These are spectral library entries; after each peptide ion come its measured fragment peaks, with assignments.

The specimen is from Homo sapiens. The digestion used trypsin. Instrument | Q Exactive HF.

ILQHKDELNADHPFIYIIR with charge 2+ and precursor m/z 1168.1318
110.0711 55 <imm(H)> / 120.0812 19 <imm(F)> / 126.0553 22 / 129.1023 26 / 129.7313 14 / 129.7414 16 / 136.0755 38 <imm(Y)> / 138.0550 73 / 155.0818 12 / 168.0664 25 /
175.1191 68 <y1> / 204.0862 52 / 213.0868 12 / 244.1669 14 / 266.1622 19 <internal HK> / 274.0919 12 / 288.2043 20 <y2> / 301.1878 15 / 311.1725 15 / 345.1603 24 /
366.1399 18 / 400.2579 24 / 410.2412 15 / 492.2958 15 <b4> / 564.3510 14 <y4> / 620.3907 24 <b5> / 710.4204 53 / 735.4178 16 <b6> / 752.7445 15 / 768.4044 17 /
836.7831 15 / 864.4680 12 <b7> / 867.4740 21 / 921.5521 62 <y7> / 922.5329 21 / 991.0193 54 <y16^2> / 1046.5341 23 <y17-NH3^2> / 1055.0587 14 <y17^2> / 1055.5441 19 / 1058.6155 100 <y8> /
1074.4614 12 / 1104.5487 15 / 1123.5404 15 / 1134.6057 16 / 1135.1045 30 / 1135.5862 12 / 1149.5604 21 / 1150.5649 36 / 1151.6154 14 / 1159.1084 37 /
1159.6318 42 <prec-NH3^2> / 1228.4862 12 / 1244.6893 12 <y10> / 1277.6486 43 <b11> / 1358.7240 23 <y11> / 1359.7096 12 / 1414.7136 21 <b12> / 1471.8054 22 <y12> / 1504.4802 12 / 1600.8431 26 <y13> /
1715.8723 53 <y14> / 1716.8467 29 / 1843.9762 32 <y15> / 1982.0044 13
How sure: 99%